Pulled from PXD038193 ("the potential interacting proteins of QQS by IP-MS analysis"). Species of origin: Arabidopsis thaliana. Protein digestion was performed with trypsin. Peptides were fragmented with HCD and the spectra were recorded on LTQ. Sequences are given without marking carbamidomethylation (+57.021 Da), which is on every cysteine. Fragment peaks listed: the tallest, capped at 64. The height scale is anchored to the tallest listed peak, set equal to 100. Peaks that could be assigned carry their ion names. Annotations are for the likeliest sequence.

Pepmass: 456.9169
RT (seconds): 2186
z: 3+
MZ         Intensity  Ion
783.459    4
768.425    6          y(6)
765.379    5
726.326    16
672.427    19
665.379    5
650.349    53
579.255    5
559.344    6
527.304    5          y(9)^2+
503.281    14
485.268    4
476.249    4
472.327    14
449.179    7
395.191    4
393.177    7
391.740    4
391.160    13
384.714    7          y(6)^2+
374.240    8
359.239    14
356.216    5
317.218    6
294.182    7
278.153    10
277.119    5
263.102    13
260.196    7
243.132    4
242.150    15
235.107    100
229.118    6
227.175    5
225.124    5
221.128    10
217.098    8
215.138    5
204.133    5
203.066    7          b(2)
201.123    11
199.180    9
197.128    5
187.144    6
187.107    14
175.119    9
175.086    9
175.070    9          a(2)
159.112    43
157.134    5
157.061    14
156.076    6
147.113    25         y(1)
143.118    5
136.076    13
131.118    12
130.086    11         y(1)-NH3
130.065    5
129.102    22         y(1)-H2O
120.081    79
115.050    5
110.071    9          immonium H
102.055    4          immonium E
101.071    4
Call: SDLTAIHEIIEK
Match probability: 0.90
Monoisotopic mass: 1367.7296 Da; Mass error: -0.6 ppm; Matched intensity: 14%